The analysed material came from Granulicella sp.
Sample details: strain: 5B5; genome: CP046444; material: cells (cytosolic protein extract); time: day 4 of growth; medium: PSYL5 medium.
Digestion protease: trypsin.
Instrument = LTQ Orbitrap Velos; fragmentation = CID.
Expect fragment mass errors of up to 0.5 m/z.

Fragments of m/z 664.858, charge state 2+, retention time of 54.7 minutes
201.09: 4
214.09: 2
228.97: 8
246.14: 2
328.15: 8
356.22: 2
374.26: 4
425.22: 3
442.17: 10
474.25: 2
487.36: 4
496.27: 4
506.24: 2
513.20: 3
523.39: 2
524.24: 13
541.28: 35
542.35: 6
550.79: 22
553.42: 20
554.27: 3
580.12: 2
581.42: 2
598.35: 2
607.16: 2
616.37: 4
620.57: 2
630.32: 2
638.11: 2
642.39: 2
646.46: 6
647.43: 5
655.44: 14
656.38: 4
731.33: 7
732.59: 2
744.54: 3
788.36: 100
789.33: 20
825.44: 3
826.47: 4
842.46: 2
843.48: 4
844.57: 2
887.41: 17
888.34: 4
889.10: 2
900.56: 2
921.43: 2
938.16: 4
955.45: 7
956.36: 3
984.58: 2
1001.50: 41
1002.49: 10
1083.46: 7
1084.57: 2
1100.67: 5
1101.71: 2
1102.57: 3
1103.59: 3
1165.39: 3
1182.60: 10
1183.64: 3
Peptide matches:
1) DLVNVGDEIQVK	99%
Modifications: none | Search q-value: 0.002
Labelled peaks:
201.09  a2
246.14  y2
328.15  b3
356.22  y3-H2O
374.26  y3
425.22  b4-NH3
442.17  b4
487.36  y4
513.20  a5
524.24  b5-NH3
541.28  b5
542.35  b5+i
550.79  y10^2
616.37  y5
731.33  y6
788.36  y7
789.33  y7+i
842.46  b8
887.41  y8
888.34  y8+i
955.45  b9
956.36  b9+i
1001.50  y9
1002.49  y9+i
1083.46  b10
1084.57  b10+i
1100.67  y10
1101.71  y10+i
1182.60  b11
1183.64  b11+i